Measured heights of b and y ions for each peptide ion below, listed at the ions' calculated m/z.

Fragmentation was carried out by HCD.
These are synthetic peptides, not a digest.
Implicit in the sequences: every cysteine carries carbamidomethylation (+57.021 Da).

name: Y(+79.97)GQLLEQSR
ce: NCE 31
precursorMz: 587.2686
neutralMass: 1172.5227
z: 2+
mass_to_charge: [175.119, 262.151, 301.058, 390.210, 429.117, 437.243, 519.252, 542.201, 632.336, 655.285, 745.420, 873.479, 930.500]
rel_int: [9, 15, 22, 30, 45, 1, 86, 19, 100, 4, 73, 4, 6]
assignment: ["y1", "y2", "b2", "y3", "b3", "y7^2+", "y4", "b4", "y5", "b5", "y6", "y7", "y8"]

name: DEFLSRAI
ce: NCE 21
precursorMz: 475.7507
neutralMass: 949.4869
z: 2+
mass_to_charge: [132.102, 203.139, 245.077, 353.716, 359.240, 374.685, 392.145, 410.203, 446.272, 505.229, 559.356, 592.261, 706.425, 748.362, 819.400]
rel_int: [6, 6, 100, 39, 8, 5, 49, 4, 80, 9, 77, 2, 96, 7, 8]
assignment: ["y1", "y2", "b2", "y6^2+", "y3", "b6^2+", "b3", "b7^2+", "y4", "b4", "y5", "b5", "y6", "b6", "b7"]

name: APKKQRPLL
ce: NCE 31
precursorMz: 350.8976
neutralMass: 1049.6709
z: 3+
mass_to_charge: [132.102, 169.097, 342.239, 377.750, 403.753, 441.798, 460.295, 490.324, 498.340, 626.398, 754.493, 882.588]
rel_int: [18, 4, 5, 8, 3, 31, 3, 31, 11, 40, 100, 32]
assignment: ["y1", "b2", "y3", "y6^2+", "b7^2+", "y7^2+", "b8^2+", "y8^2+", "y4", "y5", "y6", "y7"]

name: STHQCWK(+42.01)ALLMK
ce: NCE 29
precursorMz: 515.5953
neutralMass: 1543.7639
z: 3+
mass_to_charge: [147.113, 189.087, 278.153, 326.146, 373.236, 391.237, 400.661, 454.204, 466.275, 485.714, 504.321, 521.232, 575.359, 577.774, 614.235, 678.849, 729.373, 745.464, 800.314, 931.543, 970.420, 1041.457, 1154.541]
rel_int: [28, 2, 39, 6, 7, 26, 2, 16, 5, 7, 32, 11, 100, 2, 24, 4, 2, 46, 20, 5, 2, 7, 4]
assignment: ["y1", "b2", "y2", "b3", "y6^2+", "y3", "b6^2+", "b4", "y7^2+", "b7^2+", "y4", "b8^2+", "y5", "b9^2+", "b5", "y10^2+", "y11^2+", "y6", "b6", "y7", "b7", "b8", "b9"]

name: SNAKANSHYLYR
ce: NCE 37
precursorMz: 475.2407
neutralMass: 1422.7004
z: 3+
mass_to_charge: [175.119, 202.082, 338.182, 376.198, 401.214, 419.714, 451.266, 476.735, 512.254, 576.301, 611.820, 614.330, 625.302, 751.389, 838.421, 952.464, 1023.501, 1151.596]
rel_int: [31, 2, 23, 20, 10, 14, 43, 14, 40, 10, 3, 100, 2, 28, 28, 33, 31, 2]
assignment: ["y1", "b2", "y2", "y5^2+", "b4", "y6^2+", "y3", "y7^2+", "y8^2+", "y9^2+", "y10^2+", "y4", "b11^2+", "y5", "y6", "y7", "y8", "y9"]

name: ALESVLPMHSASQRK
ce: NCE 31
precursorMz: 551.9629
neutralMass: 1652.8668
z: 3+
mass_to_charge: [147.113, 185.128, 314.171, 407.220, 472.740, 518.305, 521.267, 568.792, 577.809, 589.342, 627.343, 670.859, 676.374, 735.380, 813.433, 944.473, 1041.526, 1154.610]
rel_int: [8, 38, 4, 13, 2, 2, 100, 4, 45, 4, 11, 57, 15, 74, 14, 4, 37, 4]
assignment: ["y1", "b2", "b3", "y7^2+", "y8^2+", "y4", "y9^2+", "b11^2+", "y10^2+", "y5", "y11^2+", "y12^2+", "y6", "y13^2+", "y7", "y8", "y9", "y10"]